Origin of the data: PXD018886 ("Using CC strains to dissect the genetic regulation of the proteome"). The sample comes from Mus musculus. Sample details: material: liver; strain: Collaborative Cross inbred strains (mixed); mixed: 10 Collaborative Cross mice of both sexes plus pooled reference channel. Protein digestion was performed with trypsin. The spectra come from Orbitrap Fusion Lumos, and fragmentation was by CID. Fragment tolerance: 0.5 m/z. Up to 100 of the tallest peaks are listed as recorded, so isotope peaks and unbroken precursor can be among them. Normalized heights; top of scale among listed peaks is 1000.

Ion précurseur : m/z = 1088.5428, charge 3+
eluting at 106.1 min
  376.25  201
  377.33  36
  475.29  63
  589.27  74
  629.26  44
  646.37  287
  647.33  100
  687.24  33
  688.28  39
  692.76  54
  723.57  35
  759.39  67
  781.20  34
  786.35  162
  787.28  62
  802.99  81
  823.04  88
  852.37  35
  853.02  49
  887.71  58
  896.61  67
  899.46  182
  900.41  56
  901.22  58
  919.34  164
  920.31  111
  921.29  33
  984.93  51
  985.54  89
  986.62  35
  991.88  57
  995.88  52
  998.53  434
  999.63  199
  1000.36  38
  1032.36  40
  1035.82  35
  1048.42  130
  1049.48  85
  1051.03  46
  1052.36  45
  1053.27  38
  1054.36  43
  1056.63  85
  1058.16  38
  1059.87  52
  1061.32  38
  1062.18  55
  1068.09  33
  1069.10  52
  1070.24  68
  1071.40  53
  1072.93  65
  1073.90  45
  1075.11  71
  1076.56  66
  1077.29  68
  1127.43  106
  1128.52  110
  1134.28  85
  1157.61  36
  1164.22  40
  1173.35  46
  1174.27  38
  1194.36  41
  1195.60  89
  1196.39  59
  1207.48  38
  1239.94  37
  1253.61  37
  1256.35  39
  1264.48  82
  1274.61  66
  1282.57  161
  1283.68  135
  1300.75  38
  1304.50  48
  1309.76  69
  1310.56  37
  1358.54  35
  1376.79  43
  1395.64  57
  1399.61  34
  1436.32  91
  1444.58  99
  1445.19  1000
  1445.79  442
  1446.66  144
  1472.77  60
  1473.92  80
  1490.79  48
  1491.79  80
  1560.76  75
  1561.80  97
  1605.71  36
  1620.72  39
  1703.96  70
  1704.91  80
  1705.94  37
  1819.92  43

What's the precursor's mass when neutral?
It comes to 3262.607 Da, via (m/z − 1.00728) × 3.

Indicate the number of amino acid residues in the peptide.
The peptide is 25 residues long.

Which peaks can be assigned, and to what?
y(1) 376.25 | y(2) 475.29 | y(3) 589.27 | y(4) 646.37 | y(5) 759.39 | y(6) 919.34 | y(7) 1048.42 | y(8) 1195.60 | y(9) 1282.57 | y(10) 1445.79 | y(11) 1560.76 | y(17)^2 1069.10 | b(4) 687.24 | b(5) 786.35 | b(6) 899.46 | b(7) 998.53 | b(8) 1127.43 | b(9) 1274.61 | b(11) 1490.79 | b(13)^2 802.99 | b(14)^2 852.37 | b(24)^2 1444.58 | y(4)-NH3 629.26 | y(9)-H2O 1264.48 | b(11)-H2O 1472.77 | y(1) 13C 377.33 | y(4) 13C 647.33 | b(5) 13C 787.28 | b(6) 13C 900.41 | y(6) 13C 920.31 | b(7) 13C 999.63 | y(7) 13C 1049.48 | y(9) 13C 1283.68 | y(10) 13C 1446.66

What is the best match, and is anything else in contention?
[TMT6plex]-SIQEVLVEM[Oxidation]TDGGVDYSFEC[Carbamidomethyl]IGNVK[TMT6plex]
Estimated confidence: 99%

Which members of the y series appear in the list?
y1, y2, y3, y4, y5, y6, y7, y8, y9, y10, y11 and y17.

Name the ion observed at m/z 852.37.
The annotation at m/z 852.37 is b(14)^2, which stands for the first 14 residues (SIQEVLVEMTDGGV), charge 2+.

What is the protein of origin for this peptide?
Alcohol dehydrogenase class-3 (Adh5, P28474), residues 249 to 273.

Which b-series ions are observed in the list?
b4, b5, b6, b7, b8, b9, b11, b13, b14 and b24.